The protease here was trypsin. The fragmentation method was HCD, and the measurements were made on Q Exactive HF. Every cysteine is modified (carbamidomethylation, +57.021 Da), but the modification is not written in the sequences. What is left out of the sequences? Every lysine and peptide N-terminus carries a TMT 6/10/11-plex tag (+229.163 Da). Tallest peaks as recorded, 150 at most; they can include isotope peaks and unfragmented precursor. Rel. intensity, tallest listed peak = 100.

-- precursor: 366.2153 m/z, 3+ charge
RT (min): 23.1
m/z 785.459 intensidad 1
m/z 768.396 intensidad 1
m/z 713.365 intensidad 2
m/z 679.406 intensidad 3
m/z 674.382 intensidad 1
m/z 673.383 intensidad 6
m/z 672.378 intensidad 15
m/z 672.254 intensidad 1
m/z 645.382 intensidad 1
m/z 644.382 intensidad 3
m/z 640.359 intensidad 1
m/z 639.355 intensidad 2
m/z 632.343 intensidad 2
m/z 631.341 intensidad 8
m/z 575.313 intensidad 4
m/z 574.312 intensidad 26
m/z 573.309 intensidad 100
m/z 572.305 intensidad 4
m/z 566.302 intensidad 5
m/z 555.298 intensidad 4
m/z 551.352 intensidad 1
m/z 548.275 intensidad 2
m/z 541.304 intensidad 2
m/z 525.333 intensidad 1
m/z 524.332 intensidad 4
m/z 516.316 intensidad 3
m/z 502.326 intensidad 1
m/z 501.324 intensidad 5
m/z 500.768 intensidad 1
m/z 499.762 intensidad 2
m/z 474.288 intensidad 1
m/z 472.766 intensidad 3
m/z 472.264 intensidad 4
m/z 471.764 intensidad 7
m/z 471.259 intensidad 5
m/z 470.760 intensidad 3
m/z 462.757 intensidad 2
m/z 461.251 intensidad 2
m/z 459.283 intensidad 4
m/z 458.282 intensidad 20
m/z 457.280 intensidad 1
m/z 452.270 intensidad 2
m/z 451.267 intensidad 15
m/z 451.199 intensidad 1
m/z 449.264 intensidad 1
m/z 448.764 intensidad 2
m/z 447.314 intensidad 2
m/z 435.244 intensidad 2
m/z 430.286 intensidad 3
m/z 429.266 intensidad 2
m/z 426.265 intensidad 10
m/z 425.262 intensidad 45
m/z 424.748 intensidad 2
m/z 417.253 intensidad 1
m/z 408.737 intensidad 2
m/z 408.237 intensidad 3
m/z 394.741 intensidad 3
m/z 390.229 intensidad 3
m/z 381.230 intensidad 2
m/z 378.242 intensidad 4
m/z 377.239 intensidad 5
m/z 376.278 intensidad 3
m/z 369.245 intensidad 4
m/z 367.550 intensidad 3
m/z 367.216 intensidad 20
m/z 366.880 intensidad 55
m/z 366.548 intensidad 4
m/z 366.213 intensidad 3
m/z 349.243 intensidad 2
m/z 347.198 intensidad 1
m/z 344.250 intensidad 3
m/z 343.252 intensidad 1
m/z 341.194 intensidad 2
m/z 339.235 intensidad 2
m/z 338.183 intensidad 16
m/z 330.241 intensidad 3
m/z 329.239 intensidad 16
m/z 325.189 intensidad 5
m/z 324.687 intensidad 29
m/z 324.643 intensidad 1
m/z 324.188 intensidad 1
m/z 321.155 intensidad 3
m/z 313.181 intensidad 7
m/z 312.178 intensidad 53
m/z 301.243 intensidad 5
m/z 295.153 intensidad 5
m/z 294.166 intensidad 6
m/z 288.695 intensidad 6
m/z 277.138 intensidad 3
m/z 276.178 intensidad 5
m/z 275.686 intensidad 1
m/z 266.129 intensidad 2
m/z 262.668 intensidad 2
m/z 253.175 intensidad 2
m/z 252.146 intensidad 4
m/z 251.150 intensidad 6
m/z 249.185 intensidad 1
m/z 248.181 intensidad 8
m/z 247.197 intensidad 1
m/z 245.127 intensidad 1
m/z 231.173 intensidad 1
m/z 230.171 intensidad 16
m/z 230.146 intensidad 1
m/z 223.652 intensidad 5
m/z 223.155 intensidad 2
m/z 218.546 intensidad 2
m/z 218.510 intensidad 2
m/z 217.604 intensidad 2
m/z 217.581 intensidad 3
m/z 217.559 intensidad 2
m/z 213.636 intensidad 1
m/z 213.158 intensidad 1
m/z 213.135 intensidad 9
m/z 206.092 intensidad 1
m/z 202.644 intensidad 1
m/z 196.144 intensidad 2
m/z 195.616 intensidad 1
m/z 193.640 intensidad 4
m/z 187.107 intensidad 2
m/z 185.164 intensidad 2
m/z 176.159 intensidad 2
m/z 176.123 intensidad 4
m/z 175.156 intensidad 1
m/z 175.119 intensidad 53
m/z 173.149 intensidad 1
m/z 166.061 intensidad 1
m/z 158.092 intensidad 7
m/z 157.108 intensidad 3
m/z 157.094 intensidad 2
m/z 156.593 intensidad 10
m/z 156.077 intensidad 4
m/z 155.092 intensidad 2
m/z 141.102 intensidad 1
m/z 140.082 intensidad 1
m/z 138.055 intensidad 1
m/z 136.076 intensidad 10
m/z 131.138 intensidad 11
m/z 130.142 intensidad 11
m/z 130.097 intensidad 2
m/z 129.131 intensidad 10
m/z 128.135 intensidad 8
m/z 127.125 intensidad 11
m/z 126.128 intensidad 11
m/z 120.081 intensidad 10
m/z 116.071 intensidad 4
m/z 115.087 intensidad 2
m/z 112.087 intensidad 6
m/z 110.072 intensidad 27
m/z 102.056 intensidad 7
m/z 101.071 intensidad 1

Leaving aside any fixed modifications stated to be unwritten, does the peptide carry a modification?
Nope.

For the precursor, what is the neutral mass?
1095.624 Da [(m/z − 1.00728) × 3].

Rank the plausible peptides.
VEDVLHR
Match probability: 0.99

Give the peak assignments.
E immonium 102.056 | H immonium 110.072 | R-NH3 immonium 112.087 | reporter 126.128 | reporter 127.125 | reporter 128.135 | reporter 129.131 | reporter 130.142 | reporter 131.138 | y2++ 156.593 | y2++ isotope 157.094 | y1-H2O 157.108 | y1-NH3 158.092 | y1 175.119 | y1 isotope 176.123 | internal VL-CO 185.164 | y3++ 213.135 | internal VL 213.158 | y3++ isotope 213.636 | internal LH-CO 223.155 | tag ion 230.171 | tag ion isotope 231.173 | internal LH 251.150 | y4++ 262.668 | y2-H2O 294.166 | y2-NH3 295.153 | a1 301.243 | y2 312.178 | y2 isotope 313.181 | b1 329.239 | b1 isotope 330.241 | p+++ 366.213 | p+++ isotope 366.548 | y3-NH3 408.237 | y3 425.262 | y3 isotope 426.265 | a2 430.286 | b2 458.282 | b2 isotope 459.283 | y4 524.332 | y4 isotope 525.333 | b3-H2O 555.298 | b3 573.309 | b3 isotope 574.312 | b3 2nd isotope 575.313 | y5 639.355 | y5 isotope 640.359 | a4 644.382 | a4 isotope 645.382 | b4 672.378 | b4 isotope 673.383 | b4 2nd isotope 674.382 | y6 768.396 | b5 785.459

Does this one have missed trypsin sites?
It has none.

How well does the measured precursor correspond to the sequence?
The calculated m/z equals 366.2153; accordingly, the error equals +0.1 ppm.

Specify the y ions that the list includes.
y1, y2, y3, y4, y5 and y6.

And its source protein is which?
Spectrin beta chain (LOC314251, A6HCB4), residues 1544 to 1550; number of other genes with the same peptide: 1.